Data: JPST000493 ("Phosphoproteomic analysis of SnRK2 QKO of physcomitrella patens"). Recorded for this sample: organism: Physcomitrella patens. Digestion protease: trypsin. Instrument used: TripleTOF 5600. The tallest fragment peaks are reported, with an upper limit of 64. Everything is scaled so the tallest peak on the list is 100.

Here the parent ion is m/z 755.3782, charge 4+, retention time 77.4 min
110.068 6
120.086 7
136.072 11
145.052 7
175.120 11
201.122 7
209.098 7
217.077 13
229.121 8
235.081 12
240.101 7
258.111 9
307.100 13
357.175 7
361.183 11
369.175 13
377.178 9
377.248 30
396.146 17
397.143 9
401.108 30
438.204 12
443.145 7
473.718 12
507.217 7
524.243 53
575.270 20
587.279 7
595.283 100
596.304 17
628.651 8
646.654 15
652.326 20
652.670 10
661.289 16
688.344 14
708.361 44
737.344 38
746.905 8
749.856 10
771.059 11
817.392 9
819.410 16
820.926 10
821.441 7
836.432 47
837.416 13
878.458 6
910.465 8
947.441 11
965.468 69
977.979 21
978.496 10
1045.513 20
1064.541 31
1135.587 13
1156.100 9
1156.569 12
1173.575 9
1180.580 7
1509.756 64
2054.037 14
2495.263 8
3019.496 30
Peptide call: HATQHIEEVKPDGVVNEAVEQIAYADR - high, 99%
Mods: none
Error: -0.2 ppm
Matched intensity: 65%
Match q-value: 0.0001
Order taken from the database: H1-Q4, K10-V15, N16-E17
Fragment assignments: 175.120 y1+ | 229.121 internal EV | 258.111 internal EQ | 357.175 internal VEQ | 361.183 y3+ | 369.175 internal PDGV | 438.204 b4+ | 473.718 b8++ | 507.217 y4-NH3+ | 524.243 y4+ | 575.270 b5+ | 595.283 y5+ | 628.651 b17+++ | 652.326 b18+++ | 688.344 b6+ | 708.361 y6+ | 771.059 b21+++ | 817.392 b7+ | 819.410 y7-NH3+ | 820.926 b15++ | 836.432 y7+ | 910.465 b25+++ | 947.441 y8-H2O+ | 965.468 y8+ | 977.979 b18++ | 978.496 y18-H2O++ | 1045.513 b9+ | 1064.541 y9+ | 1135.587 y10+ | 1156.569 b10-NH3+ | 1509.756 prec++ | 2054.037 b19+ | 2495.263 b23+